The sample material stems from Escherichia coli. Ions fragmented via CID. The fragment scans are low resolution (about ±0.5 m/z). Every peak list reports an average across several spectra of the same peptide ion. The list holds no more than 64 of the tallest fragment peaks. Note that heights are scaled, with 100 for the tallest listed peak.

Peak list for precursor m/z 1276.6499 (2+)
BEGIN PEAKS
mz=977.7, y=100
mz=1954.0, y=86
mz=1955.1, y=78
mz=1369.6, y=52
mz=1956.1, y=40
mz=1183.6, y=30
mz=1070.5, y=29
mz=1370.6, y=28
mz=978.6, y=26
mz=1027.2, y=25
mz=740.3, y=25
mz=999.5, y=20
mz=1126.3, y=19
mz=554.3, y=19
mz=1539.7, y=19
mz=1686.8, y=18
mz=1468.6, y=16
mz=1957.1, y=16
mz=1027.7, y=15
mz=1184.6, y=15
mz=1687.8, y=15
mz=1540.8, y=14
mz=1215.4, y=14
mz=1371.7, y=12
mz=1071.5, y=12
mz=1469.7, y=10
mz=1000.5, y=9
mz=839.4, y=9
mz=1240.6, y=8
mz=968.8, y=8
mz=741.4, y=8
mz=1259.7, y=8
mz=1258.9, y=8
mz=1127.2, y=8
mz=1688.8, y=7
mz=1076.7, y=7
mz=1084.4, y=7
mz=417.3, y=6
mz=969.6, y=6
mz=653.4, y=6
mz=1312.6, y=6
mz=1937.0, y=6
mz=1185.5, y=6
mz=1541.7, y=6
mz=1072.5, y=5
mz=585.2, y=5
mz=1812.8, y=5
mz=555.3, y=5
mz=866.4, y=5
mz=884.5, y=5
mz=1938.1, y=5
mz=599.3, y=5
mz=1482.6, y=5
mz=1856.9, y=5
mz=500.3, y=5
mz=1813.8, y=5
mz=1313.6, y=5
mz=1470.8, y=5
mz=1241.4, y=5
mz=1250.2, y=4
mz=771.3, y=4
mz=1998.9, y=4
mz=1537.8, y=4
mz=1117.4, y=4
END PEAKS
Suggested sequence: GEDVVVPGLFAVGEIAC[Carbamidomethyl]VSVHGANR - near certain, 99%
Share of listed intensity explained: 76% | Bond coverage: 17 of 24 | Source protein: Succinate dehydrogenase flavoprotein subunit (sdhA, P0AC41) | Protein positions: 375-399 | Species: Escherichia coli | Residues the ladder does not order: G1-D3, G8-L9, E14-I15, G22-R25
Assignments: y4 = 417.3, b5 = 500.3, y5 = 554.3, y5 isotope = 555.3, b6 = 599.3, y6 = 653.4, y7 = 740.3, y7 isotope = 741.4, y8 = 839.4, b9 = 866.4, y19(2+) = 977.7, y9 = 999.5, y9 isotope = 1000.5, y20(2+) = 1027.2, y10 = 1070.5, y10 isotope = 1071.5, y21(2+) = 1076.7, b11 = 1084.4, y22(2+) = 1126.3, y11 or b12 = 1183.6, b13 = 1240.6, b13 isotope = 1241.4, y12 = 1312.6, y12 isotope = 1313.6, y13 = 1369.6, y13 isotope = 1370.6, y14 = 1468.6, y14 isotope = 1469.7, b15 = 1482.6, y15 = 1539.7, y15 isotope = 1540.8, y16 = 1686.8, y16 isotope = 1687.8, b18 = 1812.8, b18 isotope = 1813.8, y18 = 1856.9, y19-17 = 1937.0, y19-17 isotope = 1938.1, y19 = 1954.0, y19 isotope = 1955.1, b20 = 1998.9